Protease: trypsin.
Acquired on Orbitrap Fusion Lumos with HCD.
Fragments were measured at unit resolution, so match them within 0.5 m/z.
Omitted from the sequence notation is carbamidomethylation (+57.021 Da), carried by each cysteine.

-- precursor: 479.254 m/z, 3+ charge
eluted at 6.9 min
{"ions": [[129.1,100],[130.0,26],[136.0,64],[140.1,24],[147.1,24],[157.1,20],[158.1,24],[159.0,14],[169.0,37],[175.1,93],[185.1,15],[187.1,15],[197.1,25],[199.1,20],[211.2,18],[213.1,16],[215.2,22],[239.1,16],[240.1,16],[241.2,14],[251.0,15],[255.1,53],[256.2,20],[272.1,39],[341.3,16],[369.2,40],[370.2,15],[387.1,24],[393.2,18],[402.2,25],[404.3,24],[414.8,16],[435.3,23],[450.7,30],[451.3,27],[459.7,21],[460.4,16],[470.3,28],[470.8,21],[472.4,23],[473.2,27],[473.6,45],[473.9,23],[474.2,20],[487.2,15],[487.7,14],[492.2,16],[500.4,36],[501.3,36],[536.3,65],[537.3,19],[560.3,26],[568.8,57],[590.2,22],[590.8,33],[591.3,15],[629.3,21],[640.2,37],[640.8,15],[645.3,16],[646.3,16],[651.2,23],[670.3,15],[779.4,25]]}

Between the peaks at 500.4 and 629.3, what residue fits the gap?
The two peaks differ by 128.9; this matches glutamate (E), residue mass 129.0.

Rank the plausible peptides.
RVIMERDTYPR (almost certain, 99%)

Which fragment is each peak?
175.1 y1 | 272.1 y2 | 435.3 y3 | 536.3 y4 | 651.2 y5 | 404.3 y6(2+) | 590.8 y9(2+) | 640.2 y10(2+) | 369.2 b3 | 185.1 b3(2+) | 500.4 b4 | 629.3 b5 | 393.2 b6(2+) | 450.7 b7(2+) | 501.3 b8(2+) | 157.1 y1-18 | 158.1 y1-17 | 255.1 y2-17 | 239.1 b2-17 | 129.1 a1 | 341.3 a3 | 473.6 precursor-18(3+) | 136.0 imm(Y) | 537.3 y4 13C

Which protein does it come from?
H/ACA ribonucleoprotein complex subunit DKC1 (DKC1, O60832), residues 368 to 378.